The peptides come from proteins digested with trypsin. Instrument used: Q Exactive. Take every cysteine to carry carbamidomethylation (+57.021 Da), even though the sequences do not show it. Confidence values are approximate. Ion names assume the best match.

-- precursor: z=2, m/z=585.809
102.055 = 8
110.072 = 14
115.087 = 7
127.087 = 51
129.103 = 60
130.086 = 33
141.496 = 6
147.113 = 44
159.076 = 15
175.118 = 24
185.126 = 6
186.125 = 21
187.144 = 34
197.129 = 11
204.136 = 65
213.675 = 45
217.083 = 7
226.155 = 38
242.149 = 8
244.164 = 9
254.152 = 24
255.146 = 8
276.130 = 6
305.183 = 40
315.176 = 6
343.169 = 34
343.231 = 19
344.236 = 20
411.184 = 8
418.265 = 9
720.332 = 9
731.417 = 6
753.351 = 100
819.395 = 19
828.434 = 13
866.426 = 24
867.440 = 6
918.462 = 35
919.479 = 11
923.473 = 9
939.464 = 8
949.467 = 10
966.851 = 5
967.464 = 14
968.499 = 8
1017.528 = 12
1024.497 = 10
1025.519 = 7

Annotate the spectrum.
  147.113 y(1)
  204.136 y(2)
  305.183 y(3)
  418.265 y(4)
  828.434 y(8)
  343.169 b(3)
  753.351 b(7)
  866.426 b(8)
  1024.497 b(10)
  129.103 y(1)-H2O
  130.086 y(1)-NH3
  186.125 y(2)-H2O
  949.467 b(9)-H2O
  159.076 a(2)
  315.176 a(3)
  217.083 int(TD)
  411.184 int(PPTD)
  102.055 imm. E

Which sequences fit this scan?
GERPPTDITGK
Estimated probability: 99%
Alternatives: none in contention

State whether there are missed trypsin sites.
Missed cleavages: none.

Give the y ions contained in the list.
y1, y2, y3, y4 and y8.

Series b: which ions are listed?
b3, b7, b8 and b10.

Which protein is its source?
Uncharacterized protein Rv2030c (Rv2030c, P9WLM1), residues 129 to 139.